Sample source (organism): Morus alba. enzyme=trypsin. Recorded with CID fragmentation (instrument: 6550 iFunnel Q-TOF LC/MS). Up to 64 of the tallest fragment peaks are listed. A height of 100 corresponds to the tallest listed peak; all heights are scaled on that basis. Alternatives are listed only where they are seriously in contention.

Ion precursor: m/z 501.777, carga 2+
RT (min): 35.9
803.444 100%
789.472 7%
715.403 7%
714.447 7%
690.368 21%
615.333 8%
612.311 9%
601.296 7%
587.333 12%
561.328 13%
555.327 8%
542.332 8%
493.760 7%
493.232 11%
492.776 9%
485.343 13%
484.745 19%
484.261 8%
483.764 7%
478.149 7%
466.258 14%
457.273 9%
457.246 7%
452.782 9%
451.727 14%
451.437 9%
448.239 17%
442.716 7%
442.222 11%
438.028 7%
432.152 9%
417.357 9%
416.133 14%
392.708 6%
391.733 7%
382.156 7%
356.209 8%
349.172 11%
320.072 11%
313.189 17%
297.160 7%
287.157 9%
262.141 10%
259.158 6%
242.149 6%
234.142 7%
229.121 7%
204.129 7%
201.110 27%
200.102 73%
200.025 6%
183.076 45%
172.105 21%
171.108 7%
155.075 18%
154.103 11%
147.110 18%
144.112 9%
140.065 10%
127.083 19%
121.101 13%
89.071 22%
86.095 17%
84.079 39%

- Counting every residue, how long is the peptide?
  The peptide is 9 residues long.

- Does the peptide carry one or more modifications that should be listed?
  No, nothing to report.

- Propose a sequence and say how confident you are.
  AQLEIVDSK [99%]

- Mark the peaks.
  84.08 immonium K-NH3, 86.10 immonium L/I, 172.11 a2, 183.08 b2-NH3, 200.10 b2, 234.14 y2, 242.15 internal-QL, 313.19 b3, 349.17 y3, 442.22 b4, 448.24 y4, 457.25 y8-H2O++, 466.26 y8++, 492.78 precursor-H2O++, 561.33 y5, 690.37 y6, 803.44 y7

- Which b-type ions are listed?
  b2, b3 and b4.

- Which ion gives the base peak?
  The ion y7 accounts for m/z 803.444: the last 7 residues (LEIVDSK), charge 1+.